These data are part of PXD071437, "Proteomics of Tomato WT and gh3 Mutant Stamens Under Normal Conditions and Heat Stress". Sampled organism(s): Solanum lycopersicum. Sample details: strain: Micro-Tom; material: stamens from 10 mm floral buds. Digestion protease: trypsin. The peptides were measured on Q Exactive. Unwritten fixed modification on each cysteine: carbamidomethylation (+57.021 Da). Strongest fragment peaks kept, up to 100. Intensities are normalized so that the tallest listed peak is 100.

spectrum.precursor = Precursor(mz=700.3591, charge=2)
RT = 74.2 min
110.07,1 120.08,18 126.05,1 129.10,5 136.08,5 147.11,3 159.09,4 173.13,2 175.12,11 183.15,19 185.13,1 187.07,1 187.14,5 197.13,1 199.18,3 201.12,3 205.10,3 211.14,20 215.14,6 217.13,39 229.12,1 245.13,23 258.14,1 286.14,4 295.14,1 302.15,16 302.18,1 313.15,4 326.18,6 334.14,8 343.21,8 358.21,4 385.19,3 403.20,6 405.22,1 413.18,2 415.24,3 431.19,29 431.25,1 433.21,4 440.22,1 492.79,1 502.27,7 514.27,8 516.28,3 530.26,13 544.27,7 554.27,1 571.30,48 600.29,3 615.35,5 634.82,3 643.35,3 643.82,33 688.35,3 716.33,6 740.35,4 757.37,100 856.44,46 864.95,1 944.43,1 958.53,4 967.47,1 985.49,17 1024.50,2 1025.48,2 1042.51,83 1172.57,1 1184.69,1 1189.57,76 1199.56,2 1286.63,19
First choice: IPFGEVWGGNPAR, probability 99%
Modifications: none; Monoisotopic mass: 1398.7044 Da; Mass error: -0.6 ppm; Explained intensity: 89%; Bonds covered: 10 of 12; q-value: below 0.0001; Order not fixed by the main ion series: G9-N10, P11-A12
Fragment annotation: 120.08 (imm(F)); 159.09 (imm(W)); 175.12 (y1); 183.15 (a2); 187.07 (int(GE)); 201.12 (int(EV-CO)); 205.10 (int(FG)); 211.14 (b2); 217.13 (int(PF-CO)); 229.12 (int(EV)); 245.13 (int(PF)); 286.14 (int(GEV)); 302.15 (int(PFG)); 326.18 (y3-NH3); 334.14 (int(FGE)); 343.21 (y3); 358.21 (b3); 415.24 (b4); 431.19 (int(PFGE)); 433.21 (int(FGEV)); 440.22 (y4-NH3); 514.27 (y5); 516.28 (a5); 530.26 (int(PFGEV)); 544.27 (b5); 571.30 (y6); 615.35 (a6); 634.82 (y12-H2O(2+)); 643.35 (b6); 643.82 (y12(2+)); 740.35 (y7-NH3); 757.37 (y7); 856.44 (y8); 967.47 (y9-H2O); 985.49 (y9); 1024.50 (y10-H2O); 1025.48 (y10-NH3); 1042.51 (y10); 1189.57 (y11); 1286.63 (y12)